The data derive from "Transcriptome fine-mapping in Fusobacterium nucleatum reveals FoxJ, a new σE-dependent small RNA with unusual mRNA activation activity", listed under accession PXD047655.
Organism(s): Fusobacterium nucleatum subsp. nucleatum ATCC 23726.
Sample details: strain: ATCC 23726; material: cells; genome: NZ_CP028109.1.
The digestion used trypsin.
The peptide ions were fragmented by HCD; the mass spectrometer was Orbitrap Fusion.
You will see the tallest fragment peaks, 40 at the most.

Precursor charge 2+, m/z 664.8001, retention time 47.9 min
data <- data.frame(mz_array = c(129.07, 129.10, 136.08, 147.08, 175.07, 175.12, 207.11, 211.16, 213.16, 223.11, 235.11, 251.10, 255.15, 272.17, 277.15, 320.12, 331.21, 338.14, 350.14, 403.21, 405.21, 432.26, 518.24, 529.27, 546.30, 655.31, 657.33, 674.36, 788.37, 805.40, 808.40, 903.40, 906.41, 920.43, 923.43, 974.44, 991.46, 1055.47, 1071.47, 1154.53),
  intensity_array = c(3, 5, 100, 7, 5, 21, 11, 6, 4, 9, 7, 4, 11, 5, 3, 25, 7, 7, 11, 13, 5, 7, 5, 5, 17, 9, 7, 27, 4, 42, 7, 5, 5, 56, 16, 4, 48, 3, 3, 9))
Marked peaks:
136.08 immonium Y
920.43 y8
991.46 y9
805.40 y7
674.36 y6
320.12 b3-H2O
175.12 y1
546.30 y5
350.14 internal YAD
207.11 internal YA-CO
1154.53 y10
223.11 internal SY-CO
432.26 y4
657.33 y6-NH3
235.11 internal YA
331.21 y3
338.14 b3
147.08 a2
903.40 y8-NH3
175.07 b2
529.27 y5-NH3
788.37 y7-NH3
974.44 y9-NH3
251.10 internal SY
Rank 1: SSYADMQNTGVR 0.99
Backbone bonds with an ion: 9 of 11
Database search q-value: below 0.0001
From protein: Probable cytosol aminopeptidase (pepA, Q8RHT8)
Location: 407-418
Order not fixed by the main ion series: G10-V11